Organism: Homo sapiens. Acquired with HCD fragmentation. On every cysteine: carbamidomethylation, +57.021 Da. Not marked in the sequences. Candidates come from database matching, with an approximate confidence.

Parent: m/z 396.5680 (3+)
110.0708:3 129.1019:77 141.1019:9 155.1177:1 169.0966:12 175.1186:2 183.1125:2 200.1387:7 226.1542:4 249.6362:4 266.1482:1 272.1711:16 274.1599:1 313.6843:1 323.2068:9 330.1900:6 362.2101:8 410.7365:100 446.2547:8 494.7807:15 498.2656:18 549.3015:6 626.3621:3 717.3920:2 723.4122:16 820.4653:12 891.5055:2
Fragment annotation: 141.1019 (internal-PA-CO), 169.0966 (internal-PA), 175.1186 (y1), 183.1125 (b2-NH3), 200.1387 (b2), 226.1542 (internal-KP), 249.6362 (y4++), 266.1482 (internal-PAP), 272.1711 (y2), 313.6843 (y5++), 323.2068 (internal-PPK), 330.1900 (y9+++), 362.2101 (y6++), 410.7365 (y7++), 446.2547 (y8++), 494.7807 (y9++), 498.2656 (y4), 549.3015 (internal-PPKPE), 626.3621 (y5), 723.4122 (y6), 820.4653 (y7), 891.5055 (y8)
Proposed peptide: AKPAPPKPEPR - 0.99
PTMs: none; Elemental formula: C54H90N16O14; Calculated mass: 1186.6822 Da; Backbone bonds with an ion: 8 of 10; Observed mass: 1186.682 Da; Order taken from the database: A1-K2, P8-E9